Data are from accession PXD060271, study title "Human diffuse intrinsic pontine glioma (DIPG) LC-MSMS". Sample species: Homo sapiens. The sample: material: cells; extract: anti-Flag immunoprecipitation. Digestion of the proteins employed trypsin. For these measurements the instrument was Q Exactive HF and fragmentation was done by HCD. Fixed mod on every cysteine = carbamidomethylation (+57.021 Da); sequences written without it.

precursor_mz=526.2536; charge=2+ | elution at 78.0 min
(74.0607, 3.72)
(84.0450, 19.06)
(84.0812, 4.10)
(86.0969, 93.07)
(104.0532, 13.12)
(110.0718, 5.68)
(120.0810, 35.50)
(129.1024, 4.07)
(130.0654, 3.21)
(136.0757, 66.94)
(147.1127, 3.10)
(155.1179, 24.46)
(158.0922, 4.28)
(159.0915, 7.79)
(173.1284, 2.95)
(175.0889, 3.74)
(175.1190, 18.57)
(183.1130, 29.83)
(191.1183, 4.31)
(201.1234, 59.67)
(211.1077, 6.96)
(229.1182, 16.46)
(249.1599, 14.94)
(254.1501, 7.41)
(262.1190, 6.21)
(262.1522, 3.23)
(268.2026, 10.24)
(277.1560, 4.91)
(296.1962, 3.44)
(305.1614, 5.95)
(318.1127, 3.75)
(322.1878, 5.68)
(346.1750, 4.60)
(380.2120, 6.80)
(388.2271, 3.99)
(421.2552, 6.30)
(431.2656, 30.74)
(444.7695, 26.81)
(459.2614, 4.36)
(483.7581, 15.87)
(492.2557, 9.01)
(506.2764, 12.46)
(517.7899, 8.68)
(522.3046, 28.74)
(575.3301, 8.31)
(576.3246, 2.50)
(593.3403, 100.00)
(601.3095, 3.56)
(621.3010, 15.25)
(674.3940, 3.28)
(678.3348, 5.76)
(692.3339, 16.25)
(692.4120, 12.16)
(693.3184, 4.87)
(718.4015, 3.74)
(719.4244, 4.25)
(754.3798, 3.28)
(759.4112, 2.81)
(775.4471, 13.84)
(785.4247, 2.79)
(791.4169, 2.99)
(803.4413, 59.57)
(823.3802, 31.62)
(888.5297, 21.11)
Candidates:
1. DIMADMLSR [high, 99%]
Monoisotopic mass: 1050.4838 Da
Precursor mass error: +8.4 ppm
Explained intensity: 30%
Backbone bonds with an ion: 6 of 8
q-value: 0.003
Organism: Homo sapiens
Measured neutral mass: 1050.493 Da
Residues whose order the peaks leave open: D1-I2, M6-L7
Ions assigned: 175.12 y1+, 262.15 y2+, 506.28 y4+, 621.30 y5+, 692.33 y6+, 823.38 y7+, 229.12 b2+, 158.09 y1-NH3+, 211.11 b2-H2O+, 201.12 a2+, 318.11 int MAD, 86.10 imm. L/I, 104.05 imm. M